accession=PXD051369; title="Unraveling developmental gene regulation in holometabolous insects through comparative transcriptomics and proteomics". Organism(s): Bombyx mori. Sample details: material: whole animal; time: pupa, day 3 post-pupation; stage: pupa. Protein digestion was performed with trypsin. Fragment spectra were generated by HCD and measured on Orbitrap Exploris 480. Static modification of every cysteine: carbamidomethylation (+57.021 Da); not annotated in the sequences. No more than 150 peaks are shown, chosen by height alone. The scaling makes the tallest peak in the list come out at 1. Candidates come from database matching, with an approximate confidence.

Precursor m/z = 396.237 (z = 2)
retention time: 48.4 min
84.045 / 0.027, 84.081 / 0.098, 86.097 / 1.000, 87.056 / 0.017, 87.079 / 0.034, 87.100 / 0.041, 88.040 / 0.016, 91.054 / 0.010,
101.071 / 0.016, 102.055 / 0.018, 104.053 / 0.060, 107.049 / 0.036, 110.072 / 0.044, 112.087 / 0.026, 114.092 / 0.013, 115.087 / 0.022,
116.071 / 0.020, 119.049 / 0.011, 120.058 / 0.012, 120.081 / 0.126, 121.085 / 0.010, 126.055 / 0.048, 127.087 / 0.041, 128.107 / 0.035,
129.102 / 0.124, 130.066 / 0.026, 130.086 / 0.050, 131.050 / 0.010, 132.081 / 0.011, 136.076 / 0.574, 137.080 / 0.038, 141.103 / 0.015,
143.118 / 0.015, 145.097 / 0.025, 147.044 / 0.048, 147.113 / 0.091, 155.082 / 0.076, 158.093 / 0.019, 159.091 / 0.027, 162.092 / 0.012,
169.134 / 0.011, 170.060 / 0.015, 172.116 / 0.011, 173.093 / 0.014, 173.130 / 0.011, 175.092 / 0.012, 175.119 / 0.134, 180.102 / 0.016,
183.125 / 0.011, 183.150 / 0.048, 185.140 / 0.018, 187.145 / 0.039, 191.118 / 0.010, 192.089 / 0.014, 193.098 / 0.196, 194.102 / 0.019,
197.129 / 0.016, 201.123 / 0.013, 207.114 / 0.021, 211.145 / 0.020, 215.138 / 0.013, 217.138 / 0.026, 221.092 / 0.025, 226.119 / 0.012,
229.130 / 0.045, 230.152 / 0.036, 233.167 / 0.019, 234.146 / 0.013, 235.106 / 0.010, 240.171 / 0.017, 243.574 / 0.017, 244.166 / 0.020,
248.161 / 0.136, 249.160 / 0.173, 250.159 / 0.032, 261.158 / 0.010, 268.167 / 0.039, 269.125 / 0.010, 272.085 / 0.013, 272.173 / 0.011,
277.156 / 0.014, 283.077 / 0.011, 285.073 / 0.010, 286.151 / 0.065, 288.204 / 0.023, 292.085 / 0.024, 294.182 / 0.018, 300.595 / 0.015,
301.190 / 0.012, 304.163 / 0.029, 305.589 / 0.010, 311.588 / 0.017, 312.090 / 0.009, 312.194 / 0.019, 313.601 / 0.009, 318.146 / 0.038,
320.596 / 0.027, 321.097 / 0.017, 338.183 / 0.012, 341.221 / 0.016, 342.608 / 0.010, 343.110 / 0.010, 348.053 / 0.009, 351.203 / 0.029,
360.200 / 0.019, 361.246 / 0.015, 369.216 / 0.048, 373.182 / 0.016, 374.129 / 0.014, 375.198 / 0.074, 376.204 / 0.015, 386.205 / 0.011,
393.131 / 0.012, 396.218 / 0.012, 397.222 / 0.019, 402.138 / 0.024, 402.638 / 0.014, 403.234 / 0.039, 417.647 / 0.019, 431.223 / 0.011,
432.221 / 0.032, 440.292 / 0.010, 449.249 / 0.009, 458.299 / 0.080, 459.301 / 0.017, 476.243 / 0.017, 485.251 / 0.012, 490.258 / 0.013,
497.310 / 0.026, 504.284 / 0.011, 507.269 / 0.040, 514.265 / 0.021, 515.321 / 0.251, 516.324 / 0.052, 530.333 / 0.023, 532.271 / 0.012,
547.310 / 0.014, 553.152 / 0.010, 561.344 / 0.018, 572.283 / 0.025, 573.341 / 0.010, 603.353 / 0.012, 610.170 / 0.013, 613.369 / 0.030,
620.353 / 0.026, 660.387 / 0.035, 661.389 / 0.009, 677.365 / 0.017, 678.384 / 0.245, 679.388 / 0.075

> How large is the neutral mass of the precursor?
Subtract 1.00728 from the m/z and multiply the result by 2: 790.459 Da.

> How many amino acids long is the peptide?
Its length is 7 residues.

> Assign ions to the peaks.
imm(K-NH3) 84.081 | imm(L/I) 86.097 | imm(L/I) 13C 87.100 | internal-GP-CO 127.087 | y1-H2O 129.102 | y1-NH3 130.086 | imm(Y) 136.076 | imm(Y) 13C 137.080 | y1 147.113 | internal-GP 155.082 | internal-PL-CO 183.150 | internal-LT-CO 187.145 | internal-YG-CO 193.098 | internal-YG-CO 13C 194.102 | internal-LT-H2O 197.129 | internal-PL 211.145 | internal-LT 215.138 | internal-YG 221.092 | y2-H2O 230.152 | y2 248.161 | a2 249.160 | internal-GPL 268.167 | b2 277.156 | internal-PLT-H2O 294.182 | internal-PLT 312.194 | internal-YGP 318.146 | y3 361.246 | internal-GPLT 369.216 | y4-H2O 440.292 | y4 458.299 | y4 13C 459.301 | y5-H2O 497.310 | y5 515.321 | y5 13C 516.324 | y6 678.384 | y6 13C 679.388

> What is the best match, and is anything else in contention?
IYGPLTK
Conf.: 99%
Also possible: none

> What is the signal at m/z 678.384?
Peak m/z 678.384 -> y6: the last 6 residues (YGPLTK), charge 1+.